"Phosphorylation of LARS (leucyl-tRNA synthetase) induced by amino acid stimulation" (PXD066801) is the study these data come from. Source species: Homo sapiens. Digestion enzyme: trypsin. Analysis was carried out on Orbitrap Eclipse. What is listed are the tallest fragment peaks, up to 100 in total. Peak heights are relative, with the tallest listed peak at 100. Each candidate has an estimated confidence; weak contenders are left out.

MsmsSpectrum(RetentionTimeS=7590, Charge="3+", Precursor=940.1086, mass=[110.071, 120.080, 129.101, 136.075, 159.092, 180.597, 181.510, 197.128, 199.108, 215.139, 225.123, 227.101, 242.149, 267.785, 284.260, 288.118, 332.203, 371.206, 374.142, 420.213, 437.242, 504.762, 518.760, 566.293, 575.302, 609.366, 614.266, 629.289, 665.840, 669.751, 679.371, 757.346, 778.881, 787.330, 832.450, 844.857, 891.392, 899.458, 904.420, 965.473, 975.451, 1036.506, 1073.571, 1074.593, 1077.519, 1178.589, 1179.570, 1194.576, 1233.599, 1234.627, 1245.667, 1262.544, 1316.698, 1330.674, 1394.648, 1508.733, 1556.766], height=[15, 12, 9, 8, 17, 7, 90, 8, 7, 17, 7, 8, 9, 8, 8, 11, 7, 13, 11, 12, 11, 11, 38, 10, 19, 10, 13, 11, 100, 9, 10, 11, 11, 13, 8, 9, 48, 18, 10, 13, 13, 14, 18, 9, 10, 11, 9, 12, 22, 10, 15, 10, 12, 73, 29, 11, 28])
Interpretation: EIEDAAQFATADPEPPLEELGYHIY (85%)
Modified residues: none
Formula: C128H184N28O44
Monoisotopic mass: 2817.3021 Da
Error: +0.7 ppm
Matched intensity: 39%
Backbone bonds with an ion: 7 of 24
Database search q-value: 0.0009
Protein: Pyruvate dehydrogenase E1 component subunit alpha, somatic form, mitochondrial (PDHA1, P08559)
Order not fixed by the main ion series: E1-A6, T10-D12, P13-E14, P16-Y25
Fragment matches:
* 110.071 = Imm-H
* 120.080 = Imm-F
* 136.075 = Imm-Y
* 215.139 = a2
* 225.123 = b2-H2O
* 288.118 = int TAD
* 437.242 = int EPPL
* 629.289 = b6
* 665.840 = y11^2
* 679.371 = int PPLEEL
* 757.346 = b7
* 778.881 = y13^2
* 904.420 = b8
* 975.451 = b9
* 1233.599 = y10
* 1262.544 = b12
* 1330.674 = y11
* 1556.766 = y13